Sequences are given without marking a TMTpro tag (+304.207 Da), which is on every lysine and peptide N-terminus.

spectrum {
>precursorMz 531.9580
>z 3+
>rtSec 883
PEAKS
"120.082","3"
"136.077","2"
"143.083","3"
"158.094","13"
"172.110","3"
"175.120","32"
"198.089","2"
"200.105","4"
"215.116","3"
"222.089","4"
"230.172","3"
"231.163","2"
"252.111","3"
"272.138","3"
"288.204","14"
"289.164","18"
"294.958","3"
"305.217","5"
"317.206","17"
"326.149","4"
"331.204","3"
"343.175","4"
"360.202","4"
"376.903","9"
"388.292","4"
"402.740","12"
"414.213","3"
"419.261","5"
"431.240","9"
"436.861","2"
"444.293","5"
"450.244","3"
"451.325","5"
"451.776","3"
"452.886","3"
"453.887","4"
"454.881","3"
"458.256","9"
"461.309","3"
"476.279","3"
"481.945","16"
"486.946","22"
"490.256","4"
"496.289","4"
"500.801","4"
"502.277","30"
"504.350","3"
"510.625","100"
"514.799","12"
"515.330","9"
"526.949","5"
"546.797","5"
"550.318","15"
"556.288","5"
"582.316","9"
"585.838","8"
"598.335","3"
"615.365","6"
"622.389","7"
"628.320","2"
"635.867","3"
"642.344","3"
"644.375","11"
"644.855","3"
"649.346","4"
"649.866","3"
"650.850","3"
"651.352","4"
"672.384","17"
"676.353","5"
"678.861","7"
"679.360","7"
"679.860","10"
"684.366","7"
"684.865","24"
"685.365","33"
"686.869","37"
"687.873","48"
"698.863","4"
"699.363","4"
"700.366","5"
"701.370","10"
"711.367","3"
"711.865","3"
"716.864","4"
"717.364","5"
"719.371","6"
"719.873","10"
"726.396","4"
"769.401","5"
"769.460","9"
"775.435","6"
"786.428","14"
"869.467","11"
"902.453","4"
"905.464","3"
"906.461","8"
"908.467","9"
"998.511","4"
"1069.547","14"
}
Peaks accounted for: y1 +R 175.120, y3 +QG 360.202, y4 +A 431.240, y5 +A 502.277, y6 +L 615.365, y7 +G 672.384, y8 +N 786.428, b1++ +R 231.163, b3++ +AE 331.204, b6++ +M(+15.99)NG 490.256, b7++ +L 546.797, b8++ +A 582.316, y1-NH3 158.094, y2-NH3 215.116, y3-NH3 343.175, y4-NH3 414.213, y6-NH3 598.335, y8-NH3 769.401, y9-CH4SO 869.467, y10-CH4SO 998.511, y11-CH4SO 1069.547, b2-NH3 515.330, b3-NH3 644.375, b11-H2O++ 701.370, precursor-CH4SO+++ 510.625, whole tag 305.217
Rank 1: RAEM(+15.99)NGLAAQGR
Estimated confidence: confident, 99%
Not ruled out: none
Modified residues: oxidation on M4; Molecular formula: C58[13C]7H113N21[15N]2O21S; Theoretical neutral mass: 1592.8378 Da; Explained intensity: 38%; Cleavages seen: 9 of 11; Species: Mus musculus; Measured neutral mass: 1592.852 Da; Stretches of unproven order: A2-E3, Q10-G11

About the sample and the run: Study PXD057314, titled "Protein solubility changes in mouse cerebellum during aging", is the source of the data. organism=Mus musculus. Experimental condition: run type: fraction series; material: cerebellum; fraction: 42. Proteolysis was carried out with trypsin. Which instrument and fragmentation? Orbitrap Exploris 480 and HCD.